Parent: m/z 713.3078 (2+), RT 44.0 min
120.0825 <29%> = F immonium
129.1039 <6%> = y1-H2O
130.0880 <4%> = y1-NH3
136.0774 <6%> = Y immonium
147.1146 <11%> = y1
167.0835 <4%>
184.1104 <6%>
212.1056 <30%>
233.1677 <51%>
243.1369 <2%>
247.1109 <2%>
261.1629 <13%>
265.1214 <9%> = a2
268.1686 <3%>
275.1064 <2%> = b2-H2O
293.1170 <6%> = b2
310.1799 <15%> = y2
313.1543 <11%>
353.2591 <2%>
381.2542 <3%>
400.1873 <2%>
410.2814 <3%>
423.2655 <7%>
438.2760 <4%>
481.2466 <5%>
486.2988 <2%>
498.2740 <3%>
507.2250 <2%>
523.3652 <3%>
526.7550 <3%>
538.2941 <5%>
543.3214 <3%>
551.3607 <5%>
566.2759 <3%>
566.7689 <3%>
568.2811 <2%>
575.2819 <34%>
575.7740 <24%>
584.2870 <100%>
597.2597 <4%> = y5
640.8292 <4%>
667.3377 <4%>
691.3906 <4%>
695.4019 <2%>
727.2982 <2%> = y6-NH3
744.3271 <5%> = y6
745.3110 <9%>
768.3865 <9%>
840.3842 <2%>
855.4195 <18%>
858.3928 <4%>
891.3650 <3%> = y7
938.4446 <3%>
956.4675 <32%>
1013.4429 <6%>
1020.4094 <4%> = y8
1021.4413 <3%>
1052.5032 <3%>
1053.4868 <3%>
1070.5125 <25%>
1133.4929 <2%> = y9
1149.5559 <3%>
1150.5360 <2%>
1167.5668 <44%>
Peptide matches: {"EYIEM[Oxidation]FGDDYK": "firm"}
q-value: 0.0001; Neutral mass: 1424.601 Da; Order taken from the database: E1-Y2, G7-D9

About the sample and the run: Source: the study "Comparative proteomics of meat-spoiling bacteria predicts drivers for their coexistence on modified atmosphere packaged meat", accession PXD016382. Experimental condition: material: bacterial cells; medium: meat simulation medium; time: exponential growth phase. Protease for the digest: trypsin. Setup: Q Exactive HF-X, HCD.